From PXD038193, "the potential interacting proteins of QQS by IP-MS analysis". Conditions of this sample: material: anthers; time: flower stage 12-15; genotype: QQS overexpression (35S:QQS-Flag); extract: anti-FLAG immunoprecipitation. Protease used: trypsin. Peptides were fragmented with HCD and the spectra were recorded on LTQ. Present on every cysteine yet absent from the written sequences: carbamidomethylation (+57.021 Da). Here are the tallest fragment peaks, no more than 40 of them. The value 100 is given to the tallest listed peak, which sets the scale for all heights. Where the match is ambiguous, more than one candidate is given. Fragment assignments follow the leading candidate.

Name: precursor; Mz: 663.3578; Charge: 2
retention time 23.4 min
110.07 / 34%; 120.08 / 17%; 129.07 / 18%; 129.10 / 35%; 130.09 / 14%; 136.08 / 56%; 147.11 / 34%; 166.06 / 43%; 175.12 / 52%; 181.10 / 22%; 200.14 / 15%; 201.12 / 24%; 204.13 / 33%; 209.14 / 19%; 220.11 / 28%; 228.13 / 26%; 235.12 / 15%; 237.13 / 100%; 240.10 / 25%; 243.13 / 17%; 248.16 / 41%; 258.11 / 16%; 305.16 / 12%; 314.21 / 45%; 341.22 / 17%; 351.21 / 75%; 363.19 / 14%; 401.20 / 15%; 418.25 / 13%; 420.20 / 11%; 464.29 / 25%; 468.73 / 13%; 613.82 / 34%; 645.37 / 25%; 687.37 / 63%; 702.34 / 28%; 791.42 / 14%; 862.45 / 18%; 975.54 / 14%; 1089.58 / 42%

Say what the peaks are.
y1 (147.11), y2 (248.16), y3 (363.19), y7 (791.42), y8 (862.45), y9 (975.54), y10 (1089.58), y11(2+) (613.82), b2 (237.13), y1-H2O (129.10), y1-NH3 (130.09), a2 (209.14), LASE internal (401.20), immonium H (110.07)

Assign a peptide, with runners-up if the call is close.
VHNLASEIVDTK
Match confidence: very strong

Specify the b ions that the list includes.
b2.

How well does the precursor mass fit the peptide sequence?
Calculated m/z 663.3566 implies an error of +1.8 ppm.